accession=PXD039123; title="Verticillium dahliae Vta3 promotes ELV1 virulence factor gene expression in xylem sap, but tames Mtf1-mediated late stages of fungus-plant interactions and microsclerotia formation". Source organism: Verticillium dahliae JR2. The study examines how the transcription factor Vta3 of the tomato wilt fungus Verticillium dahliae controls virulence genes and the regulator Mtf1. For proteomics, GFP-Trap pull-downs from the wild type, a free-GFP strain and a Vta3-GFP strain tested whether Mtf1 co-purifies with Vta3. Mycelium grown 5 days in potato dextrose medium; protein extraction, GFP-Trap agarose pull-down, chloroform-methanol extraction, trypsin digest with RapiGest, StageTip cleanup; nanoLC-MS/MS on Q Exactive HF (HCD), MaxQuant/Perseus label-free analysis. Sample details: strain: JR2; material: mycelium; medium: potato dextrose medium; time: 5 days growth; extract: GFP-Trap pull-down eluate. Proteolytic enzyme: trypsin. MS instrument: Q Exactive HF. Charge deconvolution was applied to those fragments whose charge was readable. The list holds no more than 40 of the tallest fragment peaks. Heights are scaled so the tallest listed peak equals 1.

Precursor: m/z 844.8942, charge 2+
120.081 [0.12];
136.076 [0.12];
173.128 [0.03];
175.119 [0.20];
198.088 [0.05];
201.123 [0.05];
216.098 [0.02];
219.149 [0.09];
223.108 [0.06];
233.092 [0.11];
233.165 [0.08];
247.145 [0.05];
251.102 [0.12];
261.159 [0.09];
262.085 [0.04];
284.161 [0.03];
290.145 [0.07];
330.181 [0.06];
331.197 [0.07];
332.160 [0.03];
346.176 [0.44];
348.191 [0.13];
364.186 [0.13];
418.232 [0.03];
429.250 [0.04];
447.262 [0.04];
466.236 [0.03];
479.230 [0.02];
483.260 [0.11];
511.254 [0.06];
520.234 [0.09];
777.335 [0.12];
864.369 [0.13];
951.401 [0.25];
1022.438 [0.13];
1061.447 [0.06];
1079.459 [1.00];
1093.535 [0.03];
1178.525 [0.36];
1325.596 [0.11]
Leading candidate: YSLFVGASSGAETEDR
Confidence: firm, 99%
PTMs: none; Molecular formula: C72H109N19O28; Error: +2.9 ppm; Intensity explained: 94%; Cleavages seen: 11 of 15; Protein match: Acetyl-CoA hydrolase (BJF96_g8443, A0A2J8D1F5); Position in protein: 72-87; Organism: Verticillium dahliae; Measured neutral mass: 1687.774 Da; Order not fixed by the main ion series: Y1-S2, G10-E12, T13-E14
Peak identities:
1079.459: y11
346.176: b3-H2O
1178.525: y12
951.401: y9
175.119: y1
1022.438: y10
348.191: int. SLF
864.369: y8
364.186: b3
251.102: b2
777.335: y7
120.081: imm(F)
136.076: imm(Y)
1325.596: y13
483.260: a4
233.092: b2-H2O
219.149: int. FV-CO
261.159: int. LF
520.234: y4
233.165: int. LF-CO
290.145: y2
511.254: b4
1061.447: y11-H2O
223.108: a2
330.181: int. SLF-H2O
247.145: int. FV
201.123: int. SL
198.088: int. GAS-H2O
447.262: int. SLFV
173.128: int. SL-CO
216.098: int. GAS